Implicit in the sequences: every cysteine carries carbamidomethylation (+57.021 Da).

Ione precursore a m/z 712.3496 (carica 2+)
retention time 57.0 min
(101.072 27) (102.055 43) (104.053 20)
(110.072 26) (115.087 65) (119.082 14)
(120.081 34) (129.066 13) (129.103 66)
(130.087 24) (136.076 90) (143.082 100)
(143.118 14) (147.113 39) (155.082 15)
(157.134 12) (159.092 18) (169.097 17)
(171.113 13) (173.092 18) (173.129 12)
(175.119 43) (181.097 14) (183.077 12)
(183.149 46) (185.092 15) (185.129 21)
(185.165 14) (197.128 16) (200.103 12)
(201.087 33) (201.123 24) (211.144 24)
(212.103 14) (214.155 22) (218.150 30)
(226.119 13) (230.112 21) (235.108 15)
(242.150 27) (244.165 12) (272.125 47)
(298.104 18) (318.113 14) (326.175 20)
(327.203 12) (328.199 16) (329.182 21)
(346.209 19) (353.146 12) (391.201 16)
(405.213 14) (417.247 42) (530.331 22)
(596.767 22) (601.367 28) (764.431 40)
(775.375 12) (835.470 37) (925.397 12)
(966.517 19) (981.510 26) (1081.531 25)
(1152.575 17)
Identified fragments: 147.11 = y1 +K; 218.15 = y2 +A; 346.21 = y3 +Q; 417.25 = y4 +A; 530.33 = y5 +L; 601.37 = y6 +A; 764.43 = y7 +Y; 835.47 = y8 +A; 966.52 = y9 +M; 1081.53 = y10 +D; 1152.58 = y11 +A; 143.08 = b2 +AA; 272.13 = b3 +E; 129.10 = y1-H2O; 130.09 = y1-NH3; 201.12 = y2-NH3; 328.20 = y3-H2O; 329.18 = y3-NH3; 115.09 = a2; 157.13 = int. AL-CO; 173.09 = int. AE-CO; 183.08 = int. AE-H2O; 185.13 = int. AL; 200.10 = int. AQ; 201.09 = int. AE; 235.11 = int. AY; 318.11 = int. ADM; 101.07 = imm(Q); 102.06 = imm(E); 104.05 = imm(M); 136.08 = imm(Y)
Leading candidate: AAEADMAYALAQAK
Probability correct: 0.99
Lower-ranked matches: none
Elemental formula: C61H98N16O21S; Calculated monoisotopic mass: 1422.6813 Da; Error: +2.3 ppm; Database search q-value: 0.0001; Precursor neutral mass: 1422.685 Da; Order not shown by the fragments: none

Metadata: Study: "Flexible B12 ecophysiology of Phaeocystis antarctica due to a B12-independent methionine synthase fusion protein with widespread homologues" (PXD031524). The biological source of the sample is Phaeocystis antarctica. Enzyme: trypsin. Instrument = Q Exactive.